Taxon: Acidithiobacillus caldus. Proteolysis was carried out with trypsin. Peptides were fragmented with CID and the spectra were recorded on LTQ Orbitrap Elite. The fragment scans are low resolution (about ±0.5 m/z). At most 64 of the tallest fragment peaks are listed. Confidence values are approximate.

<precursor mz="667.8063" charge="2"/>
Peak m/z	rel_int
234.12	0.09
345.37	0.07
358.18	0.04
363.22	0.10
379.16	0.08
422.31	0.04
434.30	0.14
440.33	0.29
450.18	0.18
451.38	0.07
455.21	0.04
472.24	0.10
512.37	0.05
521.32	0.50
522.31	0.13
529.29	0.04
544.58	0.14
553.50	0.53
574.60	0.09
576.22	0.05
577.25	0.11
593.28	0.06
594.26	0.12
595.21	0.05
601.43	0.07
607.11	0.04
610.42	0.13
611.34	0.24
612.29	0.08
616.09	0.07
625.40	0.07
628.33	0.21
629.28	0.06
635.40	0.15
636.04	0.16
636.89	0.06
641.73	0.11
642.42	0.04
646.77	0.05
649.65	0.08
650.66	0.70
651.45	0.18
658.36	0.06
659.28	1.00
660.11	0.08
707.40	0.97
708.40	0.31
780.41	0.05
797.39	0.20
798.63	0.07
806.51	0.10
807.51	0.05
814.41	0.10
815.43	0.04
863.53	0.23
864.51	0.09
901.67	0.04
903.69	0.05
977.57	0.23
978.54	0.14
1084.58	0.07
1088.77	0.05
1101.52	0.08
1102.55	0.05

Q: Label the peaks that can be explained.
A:
mz,ion
234.12,y2 +SK
363.22,y3 +E
434.30,y4 +A
521.32,y5 +S
707.40,y6 +W
806.51,y7 +V
863.53,y8 +G
977.57,y9 +N
553.50,y10 2+ +Q
358.18,b3 +DNQ
472.24,b4 +N
529.29,b5 +G
628.33,b6 +V
814.41,b7 +W
1101.52,b10 +SAE
455.21,b4-NH3
512.37,b5-NH3
611.34,b6-NH3
797.39,b7-NH3
1084.58,b10-NH3
610.42,y11 2+ or b6-H2O
659.28,prec-H2O 2+
522.31,y5 isotope
612.29,b6-NH3 isotope
629.28,b6 isotope
708.40,y6 isotope
807.51,y7 isotope
815.43,b7 isotope
864.51,y8 isotope
978.54,y9 isotope
1102.55,b10 isotope

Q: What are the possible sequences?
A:
  DNQNGVWSAESK (prob. 0.99)

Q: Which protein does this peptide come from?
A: Thiosulfate oxidation carrier complex protein SoxZ (BAE27_09550, A0A1E7YWF7), residues 95 to 106; it is shared, with other genes numbering 1.

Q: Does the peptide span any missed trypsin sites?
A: It has none.